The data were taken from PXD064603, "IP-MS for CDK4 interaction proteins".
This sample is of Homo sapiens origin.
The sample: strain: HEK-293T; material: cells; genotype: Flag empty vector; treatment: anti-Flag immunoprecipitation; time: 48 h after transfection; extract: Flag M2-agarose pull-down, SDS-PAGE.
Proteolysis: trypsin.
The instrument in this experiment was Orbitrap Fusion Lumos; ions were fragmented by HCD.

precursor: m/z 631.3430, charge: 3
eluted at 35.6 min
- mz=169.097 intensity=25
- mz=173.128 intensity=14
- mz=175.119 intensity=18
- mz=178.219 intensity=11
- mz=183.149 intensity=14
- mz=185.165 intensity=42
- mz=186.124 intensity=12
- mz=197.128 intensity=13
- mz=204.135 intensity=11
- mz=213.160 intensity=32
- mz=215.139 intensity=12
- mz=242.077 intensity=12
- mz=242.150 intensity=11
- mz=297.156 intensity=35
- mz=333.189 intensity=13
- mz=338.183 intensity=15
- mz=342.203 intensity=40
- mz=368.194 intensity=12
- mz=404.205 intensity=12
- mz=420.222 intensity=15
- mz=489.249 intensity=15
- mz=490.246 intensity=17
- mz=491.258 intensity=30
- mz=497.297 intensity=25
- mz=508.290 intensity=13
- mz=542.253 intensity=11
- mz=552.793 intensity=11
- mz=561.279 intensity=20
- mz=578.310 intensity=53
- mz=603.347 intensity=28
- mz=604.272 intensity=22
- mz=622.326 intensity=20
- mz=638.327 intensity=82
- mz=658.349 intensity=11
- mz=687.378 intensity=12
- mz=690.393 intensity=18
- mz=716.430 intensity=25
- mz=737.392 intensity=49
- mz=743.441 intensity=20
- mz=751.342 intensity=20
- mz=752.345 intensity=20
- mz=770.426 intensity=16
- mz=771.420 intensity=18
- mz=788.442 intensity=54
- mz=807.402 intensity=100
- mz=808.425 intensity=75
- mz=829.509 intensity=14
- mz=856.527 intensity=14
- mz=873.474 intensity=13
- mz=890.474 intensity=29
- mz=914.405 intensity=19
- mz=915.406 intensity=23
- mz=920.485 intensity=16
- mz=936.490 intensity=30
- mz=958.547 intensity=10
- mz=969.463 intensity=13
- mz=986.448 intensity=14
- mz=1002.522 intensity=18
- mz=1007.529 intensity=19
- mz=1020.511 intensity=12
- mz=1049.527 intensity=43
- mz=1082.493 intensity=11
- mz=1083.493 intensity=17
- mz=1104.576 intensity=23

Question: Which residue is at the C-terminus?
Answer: Arginine, symbol R.

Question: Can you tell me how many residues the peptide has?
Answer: Peptide length = 18 residues.

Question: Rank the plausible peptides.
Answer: QHQLAPLPAQAVFASGTR (confidence 0.99)

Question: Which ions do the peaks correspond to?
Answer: 175.12 = y1, 297.16 = int PAQ, 333.19 = y3, 338.18 = b6 2+, 368.19 = int PAQA, 420.22 = y4, 490.25 = b4-NH3, 491.26 = y5, 552.79 = y11 2+, 561.28 = b5-NH3, 578.31 = b5, 638.33 = y6, 737.39 = y7, 770.43 = b7-H2O, 771.42 = b7-NH3, 788.44 = b7, 808.43 = y8, 873.47 = y17-H2O 2+, 936.49 = y9, 1007.53 = y10, 1104.58 = y11

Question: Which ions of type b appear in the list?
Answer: b5, b6 and b7.

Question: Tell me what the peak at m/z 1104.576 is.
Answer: The ion y11 gives the peak at m/z 1104.576; it corresponds to the last 11 residues (PAQAVFASGTR), charge 1+.

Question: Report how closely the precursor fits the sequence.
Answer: The calculated value is m/z 631.3428, and the resulting error is +0.4 ppm.